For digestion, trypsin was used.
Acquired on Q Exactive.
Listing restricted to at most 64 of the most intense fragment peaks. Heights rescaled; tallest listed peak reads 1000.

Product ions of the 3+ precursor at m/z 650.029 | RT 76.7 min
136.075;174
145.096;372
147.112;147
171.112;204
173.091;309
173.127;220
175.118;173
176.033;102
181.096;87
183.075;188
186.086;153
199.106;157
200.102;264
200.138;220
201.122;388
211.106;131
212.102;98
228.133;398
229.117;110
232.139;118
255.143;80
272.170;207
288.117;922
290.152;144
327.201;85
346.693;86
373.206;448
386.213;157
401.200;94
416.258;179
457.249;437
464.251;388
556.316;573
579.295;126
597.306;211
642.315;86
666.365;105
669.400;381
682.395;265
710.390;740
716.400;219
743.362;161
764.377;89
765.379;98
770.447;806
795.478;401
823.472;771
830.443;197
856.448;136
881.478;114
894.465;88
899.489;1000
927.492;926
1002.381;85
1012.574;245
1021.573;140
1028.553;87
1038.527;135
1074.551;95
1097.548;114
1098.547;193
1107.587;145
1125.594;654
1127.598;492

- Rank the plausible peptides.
  NRQPTIIPTPNSNVAIGR
Chance of being right: 0.99
Lower-ranked matches: none found

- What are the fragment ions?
  175.118 (y1) | 232.139 (y2) | 416.258 (y4) | 716.400 (y7) | 830.443 (y8) | 927.492 (y9) | 464.251 (y9++) | 1125.594 (y11) | 597.306 (b5) | 710.390 (b6) | 823.472 (b7) | 1021.573 (b9) | 1107.587 (y11-H2O) | 579.295 (b5-H2O) | 290.152 (b5-H2O++) | 346.693 (b6-H2O++) | 682.395 (a6) | 795.478 (a7)
Another precursor seems to contribute: VQASLSANTFAITGHAETK (3+), giving 147.112 (y1) | 228.133 (b2) | 642.315 (y6) | 743.362 (y7) | 856.448 (y8) | 1074.551 (y10)